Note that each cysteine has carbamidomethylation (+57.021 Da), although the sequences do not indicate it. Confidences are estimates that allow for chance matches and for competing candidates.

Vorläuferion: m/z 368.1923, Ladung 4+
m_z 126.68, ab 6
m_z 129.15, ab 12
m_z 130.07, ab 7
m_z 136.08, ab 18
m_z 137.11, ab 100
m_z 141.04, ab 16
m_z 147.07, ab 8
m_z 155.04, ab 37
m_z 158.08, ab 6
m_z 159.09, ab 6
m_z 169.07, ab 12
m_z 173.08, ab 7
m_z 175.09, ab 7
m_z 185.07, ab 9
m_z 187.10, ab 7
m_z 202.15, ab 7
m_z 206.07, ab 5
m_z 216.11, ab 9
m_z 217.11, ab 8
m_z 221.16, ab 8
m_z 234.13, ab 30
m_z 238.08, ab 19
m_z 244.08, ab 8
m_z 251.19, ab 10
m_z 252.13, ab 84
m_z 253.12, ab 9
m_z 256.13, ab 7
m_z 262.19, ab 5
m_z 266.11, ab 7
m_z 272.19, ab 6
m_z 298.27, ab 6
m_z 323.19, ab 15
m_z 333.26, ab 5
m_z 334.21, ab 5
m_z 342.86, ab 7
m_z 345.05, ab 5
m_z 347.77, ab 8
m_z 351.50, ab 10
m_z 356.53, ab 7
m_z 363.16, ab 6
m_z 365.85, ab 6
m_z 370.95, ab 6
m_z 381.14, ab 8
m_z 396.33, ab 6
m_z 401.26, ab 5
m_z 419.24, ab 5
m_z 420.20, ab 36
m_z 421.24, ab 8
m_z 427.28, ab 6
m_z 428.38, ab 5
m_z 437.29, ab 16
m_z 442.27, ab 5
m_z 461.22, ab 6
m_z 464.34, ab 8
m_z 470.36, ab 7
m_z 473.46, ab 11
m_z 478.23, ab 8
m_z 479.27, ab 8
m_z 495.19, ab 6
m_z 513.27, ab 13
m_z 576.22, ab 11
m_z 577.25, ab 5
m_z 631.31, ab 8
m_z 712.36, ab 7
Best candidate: K[Label:13C(6)15N(2)]DENK[Label:13C(6)15N(2)]VDGMNAPK[Label:13C(6)15N(2)] (firm)
PTMs: a heavy SILAC label on K1, a heavy SILAC label on K5 and a heavy SILAC label on K13
Monoisotopic mass: 1468.7406 Da
Precursor mass error: -0.4 ppm
Matched intensity: 48%
From protein: Eukaryotic translation initiation factor 4B (EIF4B, P23588)
Residues the ladder does not order: K1-E3, V6-M9, A11-P12
Explained peaks: y1-H2O 137.11 | y1 155.04 | y2-H2O or b2-H2O 234.13 | y2 or b2 252.13 | y3 323.19 | b3-H2O 363.16 | b3 381.14 | y4-H2O 419.24 | y8++ 420.20 | y4 437.29 | b4-NH3 478.23 | b4 495.19 | b5 631.31 | b6-H2O 712.36

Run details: The sample was taken from Homo sapiens. Source instrument: Orbitrap Fusion. Fragments were measured at unit resolution, so match them within 0.5 m/z.